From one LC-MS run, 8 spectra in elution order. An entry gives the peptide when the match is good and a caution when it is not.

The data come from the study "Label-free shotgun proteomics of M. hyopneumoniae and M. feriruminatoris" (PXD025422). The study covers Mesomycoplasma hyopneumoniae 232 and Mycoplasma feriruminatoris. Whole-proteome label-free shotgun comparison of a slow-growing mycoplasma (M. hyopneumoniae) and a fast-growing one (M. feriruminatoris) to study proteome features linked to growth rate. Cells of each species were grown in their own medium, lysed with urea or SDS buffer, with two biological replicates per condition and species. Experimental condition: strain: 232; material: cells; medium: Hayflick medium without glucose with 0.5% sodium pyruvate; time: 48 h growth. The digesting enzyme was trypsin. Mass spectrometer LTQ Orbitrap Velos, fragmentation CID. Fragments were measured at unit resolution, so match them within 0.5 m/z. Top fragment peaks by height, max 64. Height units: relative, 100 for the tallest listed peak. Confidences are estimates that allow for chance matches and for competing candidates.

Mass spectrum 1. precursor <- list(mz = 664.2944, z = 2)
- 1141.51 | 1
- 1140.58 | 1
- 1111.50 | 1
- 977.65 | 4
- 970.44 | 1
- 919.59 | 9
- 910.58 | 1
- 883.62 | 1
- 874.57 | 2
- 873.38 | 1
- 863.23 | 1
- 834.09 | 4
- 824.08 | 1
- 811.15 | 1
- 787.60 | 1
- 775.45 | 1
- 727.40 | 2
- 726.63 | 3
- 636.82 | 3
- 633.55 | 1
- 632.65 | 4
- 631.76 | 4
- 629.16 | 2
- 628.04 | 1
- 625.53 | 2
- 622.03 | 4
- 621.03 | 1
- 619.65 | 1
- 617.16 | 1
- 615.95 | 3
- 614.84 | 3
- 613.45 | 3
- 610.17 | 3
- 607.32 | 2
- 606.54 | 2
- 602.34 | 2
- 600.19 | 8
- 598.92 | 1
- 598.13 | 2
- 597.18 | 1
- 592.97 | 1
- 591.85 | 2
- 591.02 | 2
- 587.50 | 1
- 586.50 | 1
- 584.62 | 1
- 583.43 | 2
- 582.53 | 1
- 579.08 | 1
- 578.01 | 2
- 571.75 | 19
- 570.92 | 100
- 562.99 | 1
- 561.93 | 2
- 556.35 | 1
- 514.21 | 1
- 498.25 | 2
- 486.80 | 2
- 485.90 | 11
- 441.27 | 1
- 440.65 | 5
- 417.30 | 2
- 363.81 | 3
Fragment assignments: none
What it could be: not identified

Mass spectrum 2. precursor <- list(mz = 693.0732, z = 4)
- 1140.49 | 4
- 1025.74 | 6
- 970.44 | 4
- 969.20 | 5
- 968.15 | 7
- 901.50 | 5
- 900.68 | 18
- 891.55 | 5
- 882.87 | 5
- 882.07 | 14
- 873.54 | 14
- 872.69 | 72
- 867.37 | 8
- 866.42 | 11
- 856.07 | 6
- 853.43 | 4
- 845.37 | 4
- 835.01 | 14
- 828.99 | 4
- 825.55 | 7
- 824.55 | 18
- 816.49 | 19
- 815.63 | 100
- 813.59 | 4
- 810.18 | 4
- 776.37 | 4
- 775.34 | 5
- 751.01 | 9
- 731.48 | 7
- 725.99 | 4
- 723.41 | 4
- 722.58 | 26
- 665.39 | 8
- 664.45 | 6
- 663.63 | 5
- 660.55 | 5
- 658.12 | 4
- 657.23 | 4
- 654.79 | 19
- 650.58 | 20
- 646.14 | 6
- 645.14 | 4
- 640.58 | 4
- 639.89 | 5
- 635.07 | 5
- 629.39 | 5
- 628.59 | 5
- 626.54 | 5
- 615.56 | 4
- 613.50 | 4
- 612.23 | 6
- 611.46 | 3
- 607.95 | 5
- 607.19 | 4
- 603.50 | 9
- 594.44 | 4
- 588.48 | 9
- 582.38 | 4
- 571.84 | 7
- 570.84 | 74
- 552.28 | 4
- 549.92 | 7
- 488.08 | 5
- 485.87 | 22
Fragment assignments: none
What it could be: unidentified

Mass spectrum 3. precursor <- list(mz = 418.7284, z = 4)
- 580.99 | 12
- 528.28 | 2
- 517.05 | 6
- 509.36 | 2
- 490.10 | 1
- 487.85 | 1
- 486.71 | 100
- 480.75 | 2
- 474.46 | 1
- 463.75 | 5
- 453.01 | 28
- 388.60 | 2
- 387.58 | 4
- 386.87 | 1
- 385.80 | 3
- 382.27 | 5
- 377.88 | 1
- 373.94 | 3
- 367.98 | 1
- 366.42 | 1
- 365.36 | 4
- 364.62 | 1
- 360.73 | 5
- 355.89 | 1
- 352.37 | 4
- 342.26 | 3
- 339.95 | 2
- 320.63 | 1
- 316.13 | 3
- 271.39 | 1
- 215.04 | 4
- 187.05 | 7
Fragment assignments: none
What it could be: not identified

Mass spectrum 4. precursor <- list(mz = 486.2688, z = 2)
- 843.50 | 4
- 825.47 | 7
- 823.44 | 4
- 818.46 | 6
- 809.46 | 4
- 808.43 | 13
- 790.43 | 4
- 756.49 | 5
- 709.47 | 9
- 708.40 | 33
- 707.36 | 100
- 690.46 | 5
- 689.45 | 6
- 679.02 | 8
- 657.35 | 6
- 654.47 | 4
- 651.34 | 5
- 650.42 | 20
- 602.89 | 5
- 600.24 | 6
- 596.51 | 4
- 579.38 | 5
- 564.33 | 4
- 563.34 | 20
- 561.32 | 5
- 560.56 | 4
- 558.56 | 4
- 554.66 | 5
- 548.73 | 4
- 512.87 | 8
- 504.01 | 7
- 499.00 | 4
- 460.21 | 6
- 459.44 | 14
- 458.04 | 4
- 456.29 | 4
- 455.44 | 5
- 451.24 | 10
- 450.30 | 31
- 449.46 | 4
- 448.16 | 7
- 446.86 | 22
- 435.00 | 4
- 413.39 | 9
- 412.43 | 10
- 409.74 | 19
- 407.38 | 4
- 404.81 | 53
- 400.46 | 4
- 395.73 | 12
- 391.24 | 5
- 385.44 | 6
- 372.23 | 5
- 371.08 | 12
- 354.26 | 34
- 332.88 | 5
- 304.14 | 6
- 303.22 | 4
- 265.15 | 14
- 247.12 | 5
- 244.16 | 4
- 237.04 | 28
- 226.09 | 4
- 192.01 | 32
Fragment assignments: 303.22 = y2 +RK, 450.30 = y3 +F, 563.34 = y4 +I, 650.42 = y5 +S, 707.36 = y6 +G, 354.26 = y6^2, 404.81 = y7^2 +T, 265.15 = b2 +YT, 825.47 = b7, 689.45 = y6-H2O, 790.43 = y7-H2O, 395.73 = y7-H2O^2, 247.12 = b2-H2O, 304.14 = b3-H2O, 391.24 = b4-H2O, 237.04 = a2, 808.43 = y7 or b7-NH3, 451.24 = y3 iso1, 564.33 = y4 iso1, 708.40 = y6 iso1
What it could be:
  YTGSIFRK	98%
Mass error: -0.6 ppm; Explained intensity: 57%; Order not fixed by the main ion series: none

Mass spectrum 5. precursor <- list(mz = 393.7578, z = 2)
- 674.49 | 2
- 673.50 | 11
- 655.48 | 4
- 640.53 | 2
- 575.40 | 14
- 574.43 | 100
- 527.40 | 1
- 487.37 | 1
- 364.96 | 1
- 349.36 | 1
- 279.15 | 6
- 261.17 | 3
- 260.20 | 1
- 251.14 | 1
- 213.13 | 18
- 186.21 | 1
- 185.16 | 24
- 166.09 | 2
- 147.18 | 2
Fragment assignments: 147.18 = y1 +K, 574.43 = y5, 673.50 = y6 +V, 213.13 = b2 +IV, 527.40 = b5 +SNI, 655.48 = y6-H2O, 185.16 = a2, 575.40 = y5 iso1, 674.49 = y6 iso1
What it could be:
  IVSNIIK	90%
Mass error: -0.1 ppm; Explained intensity: 90%; Order not fixed by the main ion series: S3-I5

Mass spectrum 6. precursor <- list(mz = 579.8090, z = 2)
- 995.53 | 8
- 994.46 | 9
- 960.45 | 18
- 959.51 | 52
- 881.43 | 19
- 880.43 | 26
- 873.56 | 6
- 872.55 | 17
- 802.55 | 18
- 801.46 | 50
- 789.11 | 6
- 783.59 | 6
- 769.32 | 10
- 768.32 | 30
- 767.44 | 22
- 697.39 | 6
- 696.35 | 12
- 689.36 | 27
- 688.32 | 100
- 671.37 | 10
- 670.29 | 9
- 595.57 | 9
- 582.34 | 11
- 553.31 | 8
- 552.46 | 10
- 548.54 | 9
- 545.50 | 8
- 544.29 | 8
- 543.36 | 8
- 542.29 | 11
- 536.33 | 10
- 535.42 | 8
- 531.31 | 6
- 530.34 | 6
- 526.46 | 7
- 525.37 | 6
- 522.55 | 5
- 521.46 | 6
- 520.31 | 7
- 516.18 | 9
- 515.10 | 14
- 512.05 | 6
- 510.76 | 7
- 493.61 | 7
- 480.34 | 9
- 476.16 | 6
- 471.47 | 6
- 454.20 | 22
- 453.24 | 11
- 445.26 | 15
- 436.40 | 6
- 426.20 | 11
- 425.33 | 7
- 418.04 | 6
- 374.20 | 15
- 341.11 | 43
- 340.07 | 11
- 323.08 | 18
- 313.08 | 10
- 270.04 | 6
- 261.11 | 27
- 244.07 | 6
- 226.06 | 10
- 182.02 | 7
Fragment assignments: 261.11 = y2 +NK, 374.20 = y3 +I, 445.26 = y4 +A, 688.32 = y6 +EN, 801.46 = y7 +L, 872.55 = y8 +A, 959.51 = y9 +S, 480.34 = y9^2, 244.07 = y2-NH3, 542.29 = y5-NH3, 670.29 = y6-H2O, 671.37 = y6-NH3, 182.02 = b2-H2O, 270.04 = b3-NH3, 340.07 = b4-H2O, 341.11 = b4-NH3, 453.24 = b5-H2O, 454.20 = b5-NH3, 582.34 = b6-H2O, 696.35 = b7-H2O, 767.44 = b8-H2O, 768.32 = b8-NH3, 880.43 = b9-H2O, 994.46 = b10-H2O, 689.36 = y6 iso1, 769.32 = b8-NH3 iso1, 802.55 = y7 iso1, 873.56 = y8 iso1, 960.45 = y9 iso1
What it could be:
  QASALENAINK	99%
Mass error: -0.5 ppm; Explained intensity: 68%; Order not fixed by the main ion series: Q1-A2, E6-N7, N10-K11

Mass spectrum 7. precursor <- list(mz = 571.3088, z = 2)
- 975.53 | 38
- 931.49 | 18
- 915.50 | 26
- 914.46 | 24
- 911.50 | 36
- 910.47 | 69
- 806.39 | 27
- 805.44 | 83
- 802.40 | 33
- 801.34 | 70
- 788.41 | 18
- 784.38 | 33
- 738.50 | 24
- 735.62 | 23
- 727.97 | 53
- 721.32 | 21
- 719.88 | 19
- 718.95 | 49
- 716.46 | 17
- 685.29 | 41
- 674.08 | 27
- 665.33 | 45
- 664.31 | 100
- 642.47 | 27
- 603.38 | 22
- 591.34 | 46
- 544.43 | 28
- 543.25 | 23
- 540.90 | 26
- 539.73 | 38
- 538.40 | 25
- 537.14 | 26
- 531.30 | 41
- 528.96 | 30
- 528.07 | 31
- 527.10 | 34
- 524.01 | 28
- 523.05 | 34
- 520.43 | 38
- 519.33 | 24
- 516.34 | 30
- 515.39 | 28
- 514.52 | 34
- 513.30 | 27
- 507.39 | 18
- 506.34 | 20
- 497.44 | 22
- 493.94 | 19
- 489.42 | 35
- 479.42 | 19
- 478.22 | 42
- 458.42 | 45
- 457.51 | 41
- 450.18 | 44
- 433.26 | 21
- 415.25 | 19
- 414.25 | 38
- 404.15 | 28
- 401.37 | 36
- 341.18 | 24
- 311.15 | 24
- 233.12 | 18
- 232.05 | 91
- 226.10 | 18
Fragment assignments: 232.05 = y2 +GR, 404.15 = y4 +GD, 664.31 = y6 +LF, 801.34 = y7 +H, 401.37 = y7^2, 914.46 = y8 +L, 341.18 = b3 +LNL, 478.22 = b4 +H, 591.34 = b5 +L, 738.50 = b6 +F, 910.47 = b8 +GD, 721.32 = b6-NH3, 665.33 = y6 iso1, 802.40 = y7 iso1, 911.50 = b8 iso1
What it could be:
  LNLHLFGDGR	95%
Mass error: -0.8 ppm; Explained intensity: 32%; Order not fixed by the main ion series: L1-N2, G7-D8, G9-R10

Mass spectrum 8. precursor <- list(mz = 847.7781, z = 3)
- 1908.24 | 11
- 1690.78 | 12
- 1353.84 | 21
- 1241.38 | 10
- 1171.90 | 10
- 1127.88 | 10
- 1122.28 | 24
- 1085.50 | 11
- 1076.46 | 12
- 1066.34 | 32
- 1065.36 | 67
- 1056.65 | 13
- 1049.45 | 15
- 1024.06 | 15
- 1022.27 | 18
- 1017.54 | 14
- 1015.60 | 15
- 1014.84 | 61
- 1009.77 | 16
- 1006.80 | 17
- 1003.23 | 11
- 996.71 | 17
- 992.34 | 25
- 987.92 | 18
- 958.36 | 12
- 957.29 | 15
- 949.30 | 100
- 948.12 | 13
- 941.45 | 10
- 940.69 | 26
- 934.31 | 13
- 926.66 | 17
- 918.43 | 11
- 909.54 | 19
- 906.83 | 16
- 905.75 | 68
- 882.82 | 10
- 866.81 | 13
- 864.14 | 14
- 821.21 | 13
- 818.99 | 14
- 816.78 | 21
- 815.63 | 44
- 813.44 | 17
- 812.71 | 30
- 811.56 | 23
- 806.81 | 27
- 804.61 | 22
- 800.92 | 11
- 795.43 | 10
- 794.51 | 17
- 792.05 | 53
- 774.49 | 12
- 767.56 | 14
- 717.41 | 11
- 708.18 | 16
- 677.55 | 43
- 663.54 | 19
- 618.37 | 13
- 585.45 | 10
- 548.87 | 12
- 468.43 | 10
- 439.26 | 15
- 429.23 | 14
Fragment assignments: none
What it could be: unknown